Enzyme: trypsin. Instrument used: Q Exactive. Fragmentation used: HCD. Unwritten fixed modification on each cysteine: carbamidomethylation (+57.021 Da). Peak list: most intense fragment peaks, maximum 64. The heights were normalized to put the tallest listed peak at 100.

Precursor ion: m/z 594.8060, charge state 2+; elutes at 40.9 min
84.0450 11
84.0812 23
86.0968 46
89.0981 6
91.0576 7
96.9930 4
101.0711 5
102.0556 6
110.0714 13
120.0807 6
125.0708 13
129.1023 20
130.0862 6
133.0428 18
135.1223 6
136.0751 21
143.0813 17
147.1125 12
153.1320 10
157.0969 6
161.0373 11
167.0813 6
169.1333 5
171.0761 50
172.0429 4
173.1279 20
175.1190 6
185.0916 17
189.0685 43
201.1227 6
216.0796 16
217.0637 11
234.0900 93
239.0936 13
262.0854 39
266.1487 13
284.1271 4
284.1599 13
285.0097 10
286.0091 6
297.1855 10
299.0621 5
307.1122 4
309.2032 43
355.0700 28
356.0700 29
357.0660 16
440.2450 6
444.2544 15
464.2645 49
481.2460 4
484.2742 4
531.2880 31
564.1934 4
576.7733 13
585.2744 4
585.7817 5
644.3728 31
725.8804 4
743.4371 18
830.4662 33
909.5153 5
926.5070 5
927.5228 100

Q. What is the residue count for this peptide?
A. A total of 11 residues.

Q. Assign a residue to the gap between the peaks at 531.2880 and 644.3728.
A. The residue matching the gap of 113.0848 is leucine or isoleucine (L/I), residue mass 113.0841.

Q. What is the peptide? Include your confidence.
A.
* CTPSVISFGSK[Label:13C(6)], probability 0.99

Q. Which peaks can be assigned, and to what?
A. 86.10: imm L/I; 120.08: imm F; 133.04: a1; 135.12: y1-H2O; 153.13: y1; 157.10: internal PS-CO; 167.08: internal PS-H2O; 173.13: internal IS-CO; 185.09: internal PS; 201.12: internal IS; 234.09: a2; 262.09: b2; 266.15: y5^2; 284.16: internal PSV; 297.19: y3; 444.25: y4; 464.26: y9^2; 484.27: internal PSVIS; 531.29: y5; 644.37: y6; 743.44: y7; 830.47: y8; 909.52: y9-H2O; 927.52: y9

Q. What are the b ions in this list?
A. b2.

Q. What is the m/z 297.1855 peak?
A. The signal at m/z 297.1855 corresponds to y3, namely the last 3 residues (GSK), charge 1+.